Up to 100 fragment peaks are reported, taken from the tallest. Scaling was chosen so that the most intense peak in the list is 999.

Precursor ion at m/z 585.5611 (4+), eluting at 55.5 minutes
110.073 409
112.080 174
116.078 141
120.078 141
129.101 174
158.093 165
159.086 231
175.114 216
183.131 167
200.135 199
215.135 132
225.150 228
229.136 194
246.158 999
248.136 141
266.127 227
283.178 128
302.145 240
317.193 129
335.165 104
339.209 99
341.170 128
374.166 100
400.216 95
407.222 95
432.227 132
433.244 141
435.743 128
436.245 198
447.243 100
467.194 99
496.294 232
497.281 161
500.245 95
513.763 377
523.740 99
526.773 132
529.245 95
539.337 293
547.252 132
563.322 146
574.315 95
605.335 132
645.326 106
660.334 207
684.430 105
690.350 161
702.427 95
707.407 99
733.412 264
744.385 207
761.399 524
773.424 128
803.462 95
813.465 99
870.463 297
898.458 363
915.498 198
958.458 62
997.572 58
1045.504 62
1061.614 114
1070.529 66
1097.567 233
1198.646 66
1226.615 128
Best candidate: RLPEHGAHQAEINLLIDADAR, confident, 99%
Modified residues: none
Formula: C100H163N33O32
Calculated mass: 2338.2142 Da
Explained intensity: 43%
From protein: 3-oxoacyl-(Acyl-carrier-protein) synthase (Cgl0836, Q8NS46)
Residues: 2940-2960
Neutral mass: 2338.215 Da
Order not shown by the fragments: R1-E4, H5-A7, N13-L14, A18-D19, A20-R21
Marked peaks:
246.158 → y2
432.227 → y4
547.252 → y5
660.334 → y6
773.424 → y7
496.294 → b4
761.399 → b7
898.458 → b8
513.763 → b9^2
1097.567 → b10
1226.615 → b11
447.243 → b12^3
158.093 → y1-NH3
529.245 → y5-H2O
744.385 → b7-NH3
733.412 → a7
266.127 → int. HGA
110.073 → imm. H

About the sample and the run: Sample: Corynebacterium glutamicum ATCC 13032. Sample details: strain: ATCC 13032; genotype: wild type; material: cells; medium: glucose minimal medium; time: late exponential phase; treatment: regular iron; dose: 36 µM iron. Proteins were proteolysed with trypsin. Source instrument: TripleTOF 6600.